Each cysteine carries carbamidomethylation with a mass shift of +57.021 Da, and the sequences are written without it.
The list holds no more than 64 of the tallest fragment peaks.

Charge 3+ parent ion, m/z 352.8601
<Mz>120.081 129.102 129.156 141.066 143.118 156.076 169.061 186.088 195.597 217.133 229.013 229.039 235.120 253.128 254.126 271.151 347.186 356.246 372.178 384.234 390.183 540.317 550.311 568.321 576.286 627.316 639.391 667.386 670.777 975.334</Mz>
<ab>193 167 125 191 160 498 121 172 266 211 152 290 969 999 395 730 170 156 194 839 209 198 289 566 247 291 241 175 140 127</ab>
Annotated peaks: 156.076 y1, 253.128 y2, 390.183 y3, 195.597 y3++, 576.286 y5, 271.151 b2, 384.234 b3, 568.321 b5, 667.386 b6, 235.120 y2-H2O, 372.178 y3-H2O, 254.126 b2-NH3, 550.311 b5-H2O, 639.391 a6, 347.186 parent-NH3+++
Best candidate: NRLPSVHPH
Match confidence: near certain
Chemical formula: C46H73N17O12
Cleavages seen: 7 of 8
Protein: UDP-N-acetylglucosamine--peptide N-acetylglucosaminyltransferase 110 kDa subunit (OGT, O15294)
Residues: 500-508
Species: Homo sapiens
Termini: one end was not made by the enzyme
Order taken from the database: N1-R2

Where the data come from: Source species: Homo sapiens. Experimental condition: material: frontal cortex; clinical group: Alzheimer's disease. Proteins were cut into peptides with trypsin. Spectra from Orbitrap Eclipse, fragmentation method HCD.